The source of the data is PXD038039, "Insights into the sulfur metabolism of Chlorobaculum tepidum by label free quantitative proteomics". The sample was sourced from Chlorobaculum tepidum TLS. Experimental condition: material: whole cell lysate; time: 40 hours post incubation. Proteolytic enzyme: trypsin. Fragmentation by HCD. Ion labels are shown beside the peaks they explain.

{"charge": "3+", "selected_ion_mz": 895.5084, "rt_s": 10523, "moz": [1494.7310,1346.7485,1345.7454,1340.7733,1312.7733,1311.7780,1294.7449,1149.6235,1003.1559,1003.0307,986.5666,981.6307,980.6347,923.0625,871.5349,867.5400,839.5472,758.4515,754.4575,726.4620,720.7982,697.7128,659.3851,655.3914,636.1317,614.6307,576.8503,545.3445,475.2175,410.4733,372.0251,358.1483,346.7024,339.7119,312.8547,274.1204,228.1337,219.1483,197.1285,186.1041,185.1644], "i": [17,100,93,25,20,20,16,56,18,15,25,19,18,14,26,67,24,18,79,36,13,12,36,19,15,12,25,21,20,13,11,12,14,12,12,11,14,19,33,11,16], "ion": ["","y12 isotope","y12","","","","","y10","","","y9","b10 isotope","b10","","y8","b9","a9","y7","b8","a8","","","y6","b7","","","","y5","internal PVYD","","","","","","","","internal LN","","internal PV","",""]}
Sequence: RAVIGTGVILNGSTPVYDLVNGTVLR (confidence 0.90)
Elemental formula: C119H202N34O36; Calculated mass: 2683.5021 Da; Bond coverage: 11 of 25; From protein: 2,3,4,5-tetrahydropyridine-2,6-dicarboxylate N-succinyltransferase (dapD, Q8KAA7); Protein's organism: Chlorobaculum tepidum; Measured neutral mass: 2683.503 Da; Order not fixed by the main ion series: R1-G7, N11-T14, P15-V16, G22-R26